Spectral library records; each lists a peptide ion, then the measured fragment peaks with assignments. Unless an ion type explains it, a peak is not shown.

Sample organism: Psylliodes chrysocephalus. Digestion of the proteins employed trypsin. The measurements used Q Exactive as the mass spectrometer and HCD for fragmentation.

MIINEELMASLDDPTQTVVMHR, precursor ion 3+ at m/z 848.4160
[175.119:142] "y1"
[201.124:37] "SL internal"
[217.137:999] "a2"
[228.134:103] "IN internal"
[243.134:44] "EL internal"
[244.093:124] "NE internal"
[245.132:630] "b2"
[312.178:161] "y2"
[357.176:93] "INE internal"
[358.216:86] "b3"
[372.175:43] "EEL internal"
[373.135:155] "NEE internal"
[431.178:43] "SLDD internal"
[443.219:264] "y3"
[472.261:39] "b4"
[486.218:203] "INEE internal"
[534.786:230] "y9++"
[542.287:248] "y4"
[584.278:42] "b5-NH3"
[592.299:86] "y10++"
[601.305:57] "b5"
[641.357:123] "y5"
[649.814:38] "y11++"
[706.355:49] "y12++"
[713.316:65] "b6-NH3"
[730.345:93] "b6"
[742.404:214] "y6"
[749.869:128] "y13++"
[785.386:158] "y14++"
[826.403:35] "b7-NH3"
[843.420:61] "b7"
[850.910:184] "y15++"
[870.463:121] "y7"
[907.450:109] "y16++"
[971.513:77] "y8"
[971.975:86] "y17++"
[1036.497:54] "y18++"
[1050.562:37] "y9-H2O"
[1051.535:43] "y9-NH3"
[1068.562:645] "y9"
[1093.518:162] "y19++"
[1141.540:47] "y20-NH3++"
[1150.064:133] "y20++"
[1183.587:183] "y10"
[1298.615:239] "y11"
[1411.711:115] "y12"
[1498.734:202] "y13"
[1569.768:142] "y14"
[1700.816:71] "y15"
Assignment confidence: confident, 99%